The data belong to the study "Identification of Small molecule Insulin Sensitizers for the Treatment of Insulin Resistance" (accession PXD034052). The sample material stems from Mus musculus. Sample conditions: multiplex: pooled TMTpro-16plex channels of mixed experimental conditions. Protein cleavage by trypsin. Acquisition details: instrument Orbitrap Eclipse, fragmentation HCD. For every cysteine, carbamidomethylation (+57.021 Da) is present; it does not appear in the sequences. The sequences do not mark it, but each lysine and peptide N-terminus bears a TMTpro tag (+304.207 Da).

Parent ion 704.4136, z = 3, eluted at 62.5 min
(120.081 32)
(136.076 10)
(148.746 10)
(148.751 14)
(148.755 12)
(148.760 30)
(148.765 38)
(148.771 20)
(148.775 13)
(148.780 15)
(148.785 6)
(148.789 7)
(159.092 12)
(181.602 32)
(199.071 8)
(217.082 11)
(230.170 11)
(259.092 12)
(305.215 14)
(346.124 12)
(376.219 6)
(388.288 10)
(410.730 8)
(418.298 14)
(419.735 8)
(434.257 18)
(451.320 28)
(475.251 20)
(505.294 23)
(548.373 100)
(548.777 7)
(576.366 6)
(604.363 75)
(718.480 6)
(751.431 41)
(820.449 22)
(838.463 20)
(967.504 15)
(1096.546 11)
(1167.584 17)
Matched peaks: imm F (120.081), internal SE-H2O (199.071), internal SE (217.082), internal EE (259.092), whole tag (305.215), internal SEE (346.124), b1+ (434.257), y1+ (451.320), b2+ (505.294), y2+ (548.373), a3+ (576.366), b3+ (604.363), y4+ (718.480), b4+ (751.431), b5-H2O+ (820.449), b5+ (838.463), b6+ (967.504), b7+ (1096.546), b8+ (1167.584)
Hits: {"EAVFSEEALIGIPK": "confident, 99%"}
Elemental formula: C85[13C]14H161N17[15N]4O28 | Error: +0.9 ppm | Protein: Enoyl-[acyl-carrier-protein] reductase, mitochondrial (Mecr, Q9DCS3) | Residues: 141-154 | Taxon: Mus musculus | Precursor neutral mass: 2110.219 Da | Peptide ends: one end was not made by the enzyme